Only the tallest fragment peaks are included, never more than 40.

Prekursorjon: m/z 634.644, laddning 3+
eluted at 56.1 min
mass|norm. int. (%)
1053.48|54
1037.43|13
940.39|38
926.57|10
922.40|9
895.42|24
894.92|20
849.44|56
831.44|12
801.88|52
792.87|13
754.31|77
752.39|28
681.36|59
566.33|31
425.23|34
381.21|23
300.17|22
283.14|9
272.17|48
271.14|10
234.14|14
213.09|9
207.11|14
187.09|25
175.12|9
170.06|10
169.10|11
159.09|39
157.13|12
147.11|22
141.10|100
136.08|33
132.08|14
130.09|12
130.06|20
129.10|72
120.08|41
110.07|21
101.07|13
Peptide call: LWGDRYFDPAN(+0.98)GKFSK, very strong
PTMs: deamidation on N11
Formula: C89H124N22O25
Calculated mass: 1900.9108 Da
Explained intensity: 73%
Cleavages seen: 9 of 15
Measured neutral mass: 1900.910 Da
Order taken from the database: G3-D8, G12-K13
Ions assigned:
| m/z | ion |
|---|---|
| 120.08 | imm(F) |
| 129.10 | y1-H2O |
| 130.09 | y1-NH3 |
| 136.08 | imm(Y) |
| 141.10 | PA-CO internal |
| 147.11 | y1 |
| 159.09 | imm(W) |
| 169.10 | PA internal |
| 213.09 | DP internal |
| 234.14 | y2 |
| 272.17 | a2 |
| 300.17 | b2 |
| 381.21 | y3 |
| 425.23 | y8 2+ |
| 566.33 | y5 |
| 681.36 | y6 |
| 752.39 | y7 |
| 792.87 | y14-H2O 2+ |
| 801.88 | y14 2+ |
| 831.44 | y8-H2O |
| 849.44 | y8 |
| 894.92 | y15 2+ |
| 895.42 | y15 2+ isotope |
| 1053.48 | b8 |

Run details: The sample comes from Homo sapiens. Sample conditions: material: ejaculated spermatozoa. Enzymatic digestion was performed using trypsin. Fragmentation mode: HCD.